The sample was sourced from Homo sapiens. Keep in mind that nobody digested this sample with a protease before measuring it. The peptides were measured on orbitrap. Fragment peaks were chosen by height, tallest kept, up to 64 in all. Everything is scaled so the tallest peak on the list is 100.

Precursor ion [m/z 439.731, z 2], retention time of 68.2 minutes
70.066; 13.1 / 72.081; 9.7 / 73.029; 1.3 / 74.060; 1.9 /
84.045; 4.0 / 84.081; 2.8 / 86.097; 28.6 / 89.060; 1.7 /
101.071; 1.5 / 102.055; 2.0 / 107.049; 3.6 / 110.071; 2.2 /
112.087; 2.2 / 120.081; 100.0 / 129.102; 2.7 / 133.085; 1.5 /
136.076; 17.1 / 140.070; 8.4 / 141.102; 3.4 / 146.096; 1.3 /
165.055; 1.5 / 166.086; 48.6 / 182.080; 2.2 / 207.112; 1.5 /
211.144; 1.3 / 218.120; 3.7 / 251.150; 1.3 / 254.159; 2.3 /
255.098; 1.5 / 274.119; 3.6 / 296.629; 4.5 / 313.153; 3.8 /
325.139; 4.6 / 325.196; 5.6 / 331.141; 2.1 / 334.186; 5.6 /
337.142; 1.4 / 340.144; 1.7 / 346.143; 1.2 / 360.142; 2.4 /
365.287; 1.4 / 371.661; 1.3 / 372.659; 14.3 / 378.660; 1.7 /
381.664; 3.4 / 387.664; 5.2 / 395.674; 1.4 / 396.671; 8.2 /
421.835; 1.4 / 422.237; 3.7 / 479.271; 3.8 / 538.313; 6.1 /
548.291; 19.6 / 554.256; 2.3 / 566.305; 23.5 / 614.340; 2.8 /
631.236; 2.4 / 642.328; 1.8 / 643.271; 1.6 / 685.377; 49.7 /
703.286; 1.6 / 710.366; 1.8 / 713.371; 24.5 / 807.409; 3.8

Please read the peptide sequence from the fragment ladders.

The precursor ion (m/z 439.731, charge 2+) has a neutral mass of 877.447 Da.

y ladder, starting at 19.018 for water plus a proton, read from the C-terminus:
y1 166.086: +147.068 = F
y2 313.153: +147.067 = F
y(n) 554.256: +241.103 = residues left unassigned
y(n) 710.366: +156.110 = R
y(n) 807.409: +97.043 = P
What remains between the final y ion and the whole peptide (MH+)? 71.05 = A

b ladder, read from the N-terminal end, beginning with a proton (1.007):
b(n) 325.196: +324.189 = residues left unassigned
b(n) 479.271: +154.075 = possibly G + P
b(n) 566.305: +87.034 = S
b(n) 713.371: +147.066 = F
From: last b ion; to: whole peptide (MH+ - H2O); difference: 147.07 = F

What the steps support is APR[154.075]SFF; they leave the rest open.

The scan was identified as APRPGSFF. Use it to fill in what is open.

154.075: PG, 154.074 by calculation
The whole peptide comes to 877.445 Da, against 877.447 measured.

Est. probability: 99%
Fragment annotation: imm P at 70.066 | imm R-17 at 112.087 | imm F at 120.081 | a2 at 141.102 | y1 at 166.086 | internal-PR at 254.159 | y2 at 313.153 | b3 at 325.196 | b5 at 479.271 | b6-18 at 548.291 | y5 at 554.256 | b6 at 566.305 | a7 at 685.377 | y6 at 710.366 | b7 at 713.371 | y7 at 807.409